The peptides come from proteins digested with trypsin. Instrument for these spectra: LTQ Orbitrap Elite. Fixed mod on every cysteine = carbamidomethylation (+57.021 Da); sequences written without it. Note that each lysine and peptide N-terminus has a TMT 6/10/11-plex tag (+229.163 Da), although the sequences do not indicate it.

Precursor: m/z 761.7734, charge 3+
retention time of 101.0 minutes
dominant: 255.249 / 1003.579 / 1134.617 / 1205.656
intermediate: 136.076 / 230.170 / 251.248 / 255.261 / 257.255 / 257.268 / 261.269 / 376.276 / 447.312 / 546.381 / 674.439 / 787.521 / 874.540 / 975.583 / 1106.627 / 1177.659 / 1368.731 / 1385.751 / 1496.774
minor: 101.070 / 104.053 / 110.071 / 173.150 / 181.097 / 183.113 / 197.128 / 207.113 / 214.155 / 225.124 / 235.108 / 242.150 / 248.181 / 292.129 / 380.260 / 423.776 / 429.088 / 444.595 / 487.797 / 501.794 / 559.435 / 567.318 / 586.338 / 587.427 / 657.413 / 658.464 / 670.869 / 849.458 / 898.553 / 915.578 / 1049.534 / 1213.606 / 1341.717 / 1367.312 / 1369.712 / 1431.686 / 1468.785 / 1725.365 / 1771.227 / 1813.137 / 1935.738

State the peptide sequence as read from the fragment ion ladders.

Converting the precursor at m/z 761.7734 (3+) to neutral mass gives 2282.298 Da.

y series (read from the C-terminus; start 19.018, water plus a proton):
y1 376.276: +357.258 = K(+229.16)
y2 447.312: +71.036 = A
y3 546.381: +99.069 = V
y4 674.439: +128.058 = Q
y6 915.578: +241.139 = a gap consistent with L/I + Q
MH+ exceeds the last y ion by 1367.73, corresponding to residues not identified by this step

Stepping through the b ions from the N-terminus, beginning from a proton (1.007):
b1 587.427: +586.420 = K(+229.16) with the terminal +229.16
b2 658.464: +71.037 = A
b4 874.540: +216.076 = a gap consistent with D + T, or E + S
b5 1003.579: +129.039 = E
b6 1134.617: +131.038 = M
b7 1205.656: +71.039 = A
b8 1368.731: +163.075 = Y
b9 1496.774: +128.043 = Q

Given the precursor mass, the b ion at 1496.774 and the y ion at 674.439 break bonds that are 113.10 apart: L/I

That gives KA(216.076 Da)EMAYQLQVAK; these steps do not settle the rest. Each L may be isoleucine.

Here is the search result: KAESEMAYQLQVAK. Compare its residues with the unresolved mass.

ES weighs 216.075, for the gap of 216.076.
Its calculated mass is 2282.291 Da, and the precursor gives 2282.298.

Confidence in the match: near certain
Peaks accounted for:
* 376.276 = y1
* 447.312 = y2
* 546.381 = y3
* 674.439 = y4
* 915.578 = y6
* 587.427 = b1
* 658.464 = b2
* 874.540 = b4
* 1003.579 = b5
* 1134.617 = b6
* 1205.656 = b7
* 1368.731 = b8
* 1496.774 = b9
* 657.413 = y4-NH3
* 898.553 = y6-NH3
* 559.435 = a1
* 975.583 = a5
* 1106.627 = a6
* 1177.659 = a7
* 1468.785 = a9
* 207.113 = int(AY-CO)
* 214.155 = int(QL-CO)
* 235.108 = int(AY)
* 242.150 = int(QL)
* 292.129 = int(YQ)
* 101.070 = Q immonium
* 104.053 = M immonium
* 136.076 = Y immonium
* 230.170 = whole tag